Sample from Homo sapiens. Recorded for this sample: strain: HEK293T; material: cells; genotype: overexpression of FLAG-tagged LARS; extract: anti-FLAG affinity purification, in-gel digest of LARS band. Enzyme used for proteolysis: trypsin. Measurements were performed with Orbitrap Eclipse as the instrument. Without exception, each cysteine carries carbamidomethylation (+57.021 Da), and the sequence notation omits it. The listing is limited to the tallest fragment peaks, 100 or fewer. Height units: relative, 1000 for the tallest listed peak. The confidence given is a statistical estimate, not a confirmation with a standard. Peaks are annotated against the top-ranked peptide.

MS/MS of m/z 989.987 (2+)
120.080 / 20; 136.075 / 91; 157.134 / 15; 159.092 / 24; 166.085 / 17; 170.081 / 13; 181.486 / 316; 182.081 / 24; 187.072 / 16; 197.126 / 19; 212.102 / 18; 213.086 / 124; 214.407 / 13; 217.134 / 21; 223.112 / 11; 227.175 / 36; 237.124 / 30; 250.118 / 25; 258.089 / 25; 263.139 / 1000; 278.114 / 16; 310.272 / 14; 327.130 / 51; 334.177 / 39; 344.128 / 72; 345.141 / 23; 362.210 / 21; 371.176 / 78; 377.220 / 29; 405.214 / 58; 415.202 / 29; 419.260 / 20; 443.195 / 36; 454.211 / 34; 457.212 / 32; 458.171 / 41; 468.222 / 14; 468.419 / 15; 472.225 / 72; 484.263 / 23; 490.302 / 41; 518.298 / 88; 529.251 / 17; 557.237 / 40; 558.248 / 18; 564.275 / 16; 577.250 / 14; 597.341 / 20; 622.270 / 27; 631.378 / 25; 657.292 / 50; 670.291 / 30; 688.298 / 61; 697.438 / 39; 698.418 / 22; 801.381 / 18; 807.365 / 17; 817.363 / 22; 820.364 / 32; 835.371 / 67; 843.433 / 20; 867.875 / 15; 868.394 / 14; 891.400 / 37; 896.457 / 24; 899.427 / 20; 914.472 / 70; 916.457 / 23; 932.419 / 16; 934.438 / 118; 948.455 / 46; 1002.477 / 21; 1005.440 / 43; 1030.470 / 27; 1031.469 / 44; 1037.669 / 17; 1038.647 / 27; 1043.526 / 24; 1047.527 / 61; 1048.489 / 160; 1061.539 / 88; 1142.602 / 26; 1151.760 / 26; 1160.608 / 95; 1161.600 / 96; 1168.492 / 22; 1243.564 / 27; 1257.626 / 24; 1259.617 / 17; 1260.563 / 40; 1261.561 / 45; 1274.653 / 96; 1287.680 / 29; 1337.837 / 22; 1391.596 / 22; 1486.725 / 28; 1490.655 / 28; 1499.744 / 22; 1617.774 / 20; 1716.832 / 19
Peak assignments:
ion	m/z
imm F	120.080
y1	166.085
b2	227.175
y2	263.139
int NPD	327.130
int PDM	344.128
y3	362.210
int LPC	371.176
int PDMV	443.195
int NPDM	458.171
int PCLT	472.225
b4	484.263
b5	597.341
int PCLTSE	688.298
b8-H2O	896.457
b8	914.472
b9-H2O	1043.526
y9-NH3	1048.489
b9	1061.539
b10-H2O	1142.602
b10	1160.608
b11-NH3	1257.626
b11	1274.653
b13	1486.725
b14	1617.774
b15	1716.832
Sequence: ILPCLTSEFVNPDMVPF, confident
Chemical formula: C91H139N19O26S2
Share of listed intensity explained: 46%
Bond coverage: 11 of 16
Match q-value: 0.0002
Protein match: SCY1-like protein 2 (SCYL2, Q6P3W7)
Residues whose order the peaks leave open: P3-C4, T6-E8, P12-D13